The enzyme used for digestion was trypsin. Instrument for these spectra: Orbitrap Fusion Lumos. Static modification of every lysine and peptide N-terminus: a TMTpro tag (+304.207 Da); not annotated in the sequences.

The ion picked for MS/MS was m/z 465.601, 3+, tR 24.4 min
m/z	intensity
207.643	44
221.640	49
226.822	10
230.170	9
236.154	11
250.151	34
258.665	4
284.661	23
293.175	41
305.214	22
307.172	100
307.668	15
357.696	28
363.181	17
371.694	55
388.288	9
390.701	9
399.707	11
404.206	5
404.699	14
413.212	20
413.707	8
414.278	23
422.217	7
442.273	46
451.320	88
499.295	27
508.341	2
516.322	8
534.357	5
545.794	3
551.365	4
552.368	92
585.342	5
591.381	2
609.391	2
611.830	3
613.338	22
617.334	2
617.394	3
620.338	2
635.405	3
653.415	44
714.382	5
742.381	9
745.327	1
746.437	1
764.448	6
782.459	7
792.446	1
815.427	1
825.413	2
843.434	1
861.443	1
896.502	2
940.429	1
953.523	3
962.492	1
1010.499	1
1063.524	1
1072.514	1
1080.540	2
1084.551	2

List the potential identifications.
- HGNETTK, 0.99

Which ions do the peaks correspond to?
b3^2 = 307.172, y2 = 552.368, y1 = 451.320, b4^2 = 371.694, b1^2 = 221.640, b1 = 442.273, y3 = 653.415, b2^2 = 250.151, b2 = 499.295, a1 = 414.278, b3 = 613.338, tag ion = 305.214, b5-H2O^2 = 413.212, b4-NH3^2 = 363.181, b4 = 742.381, b5-NH3^2 = 413.707, y4 = 782.459, b5^2 = 422.217, y4-H2O = 764.448, y2-H2O = 534.357, a4 = 714.382, a3 = 585.342, y6 = 953.523, y3-H2O = 635.405, b5-H2O = 825.413, y5 = 896.502, b5 = 843.434